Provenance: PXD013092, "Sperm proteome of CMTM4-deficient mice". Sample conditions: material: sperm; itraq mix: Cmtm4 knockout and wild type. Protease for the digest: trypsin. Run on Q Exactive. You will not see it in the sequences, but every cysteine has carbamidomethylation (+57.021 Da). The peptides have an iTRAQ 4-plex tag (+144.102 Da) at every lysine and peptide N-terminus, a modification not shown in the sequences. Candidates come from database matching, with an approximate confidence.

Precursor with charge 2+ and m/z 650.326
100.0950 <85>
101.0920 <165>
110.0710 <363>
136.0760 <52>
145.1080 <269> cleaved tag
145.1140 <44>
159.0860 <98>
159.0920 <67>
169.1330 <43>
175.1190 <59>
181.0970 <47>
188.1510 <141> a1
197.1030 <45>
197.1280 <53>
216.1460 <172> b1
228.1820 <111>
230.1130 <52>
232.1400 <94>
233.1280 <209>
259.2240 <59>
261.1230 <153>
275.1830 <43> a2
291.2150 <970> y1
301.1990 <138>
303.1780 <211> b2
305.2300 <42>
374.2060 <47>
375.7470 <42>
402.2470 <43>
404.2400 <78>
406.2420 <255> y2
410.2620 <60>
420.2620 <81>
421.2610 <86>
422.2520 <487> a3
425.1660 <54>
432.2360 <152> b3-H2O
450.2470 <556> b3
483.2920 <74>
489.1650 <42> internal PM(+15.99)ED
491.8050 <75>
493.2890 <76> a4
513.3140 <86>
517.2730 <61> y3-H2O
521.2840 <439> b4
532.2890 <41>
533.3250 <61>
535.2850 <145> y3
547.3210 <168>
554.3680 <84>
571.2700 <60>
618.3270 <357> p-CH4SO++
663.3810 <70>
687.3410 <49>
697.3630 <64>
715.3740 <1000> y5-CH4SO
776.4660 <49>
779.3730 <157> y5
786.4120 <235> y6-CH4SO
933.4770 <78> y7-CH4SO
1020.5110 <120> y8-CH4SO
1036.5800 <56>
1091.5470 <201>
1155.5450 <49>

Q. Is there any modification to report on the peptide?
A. Yes - oxidation on M6.

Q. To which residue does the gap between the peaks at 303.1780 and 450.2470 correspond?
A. They sit 147.0690 apart, and that matches phenylalanine (F) (residue mass 147.0684).

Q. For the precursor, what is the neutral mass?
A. Neutral mass = 2 × (m/z − 1.00728) = 1298.637 Da.

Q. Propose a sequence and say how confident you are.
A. ASFAPM(+15.99)EDK
Estimated probability: 99%